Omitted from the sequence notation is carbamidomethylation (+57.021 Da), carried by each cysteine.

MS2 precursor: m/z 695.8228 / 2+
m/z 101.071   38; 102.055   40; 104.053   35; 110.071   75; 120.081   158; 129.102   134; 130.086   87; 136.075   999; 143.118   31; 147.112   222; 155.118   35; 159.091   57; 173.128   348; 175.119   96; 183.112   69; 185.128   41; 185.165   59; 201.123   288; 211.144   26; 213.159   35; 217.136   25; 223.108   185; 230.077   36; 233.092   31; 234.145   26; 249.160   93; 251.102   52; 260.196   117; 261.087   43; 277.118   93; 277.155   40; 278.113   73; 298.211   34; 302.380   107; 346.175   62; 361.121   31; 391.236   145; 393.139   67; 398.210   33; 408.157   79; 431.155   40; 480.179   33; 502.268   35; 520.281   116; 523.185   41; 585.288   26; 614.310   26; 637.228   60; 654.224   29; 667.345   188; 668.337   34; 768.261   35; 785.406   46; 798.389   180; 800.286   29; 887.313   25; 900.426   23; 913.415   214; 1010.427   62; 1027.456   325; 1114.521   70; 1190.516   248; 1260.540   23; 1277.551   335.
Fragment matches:
- 102.055: Imm-E
- 104.053: Imm-M
- 120.081: Imm-F
- 129.102: y1-18
- 130.086: y1-17
- 136.075: Imm-Y
- 147.112: y1
- 173.128: a2
- 183.112: b2-18
- 201.123: b2
- 223.108: int(SY-28)
- 230.077: int(ND)
- 233.092: int(EM-28)
- 251.102: int(SY)
- 260.196: y2
- 261.087: int(EM)
- 277.118: int(FE)
- 278.113: int(YN)
- 346.175: b3-18
- 361.121: int(NDM)
- 391.236: y3
- 393.139: int(YND)
- 408.157: int(MFE)
- 480.179: int(SYND)
- 502.268: y4-18
- 520.281: y4
- 523.185: int(DMFE)
- 667.345: y5
- 798.389: y6
- 913.415: y7
- 1010.427: y8-17
- 1027.456: y8
- 1190.516: y9
- 1277.551: y10
Putative peptide: ISYNDMFEMLK
Match confidence: secure, 99%
Could also be: none close
Formula: C62H95N13O19S2
Monoisotopic mass: 1389.6309 Da
Error: +0.1 ppm
Share of listed intensity explained: 80%
Bond coverage: 10 of 10
Neutral mass: 1389.631 Da

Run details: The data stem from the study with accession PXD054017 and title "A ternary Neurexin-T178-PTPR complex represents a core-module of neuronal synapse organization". The study covers Mus musculus and Rattus norvegicus. Digestion was done with trypsin. The data were collected using HCD fragmentation.